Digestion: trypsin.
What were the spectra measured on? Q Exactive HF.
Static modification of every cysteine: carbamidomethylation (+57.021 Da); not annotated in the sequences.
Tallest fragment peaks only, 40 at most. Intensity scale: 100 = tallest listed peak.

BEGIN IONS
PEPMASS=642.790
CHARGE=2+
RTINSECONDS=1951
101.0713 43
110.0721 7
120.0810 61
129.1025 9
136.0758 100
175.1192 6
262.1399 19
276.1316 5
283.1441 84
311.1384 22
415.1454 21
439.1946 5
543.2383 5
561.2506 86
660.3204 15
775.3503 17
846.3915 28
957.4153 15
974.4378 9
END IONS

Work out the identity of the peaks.
ion	m/z
y(2)+	262.14
y(5)+	561.25
y(6)+	660.32
y(7)+	775.35
y(8)+	846.39
y(9)+	974.44
b(2)+	311.14
b(3)+	439.19
y(1)-H2O+	129.10
y(5)-H2O+	543.24
y(9)-NH3+	957.42
a(2)+	283.14
int. FQ	276.13
int. PSDD	415.15
imm(Q)	101.07
imm(F)	120.08
imm(Y)	136.08

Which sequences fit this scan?
- YFQADVPSDDK - 0.99

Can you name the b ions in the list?
b2 and b3.

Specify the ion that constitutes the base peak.
m/z 136.0758 is identified as imm(Y), representing the immonium ion of tyrosine.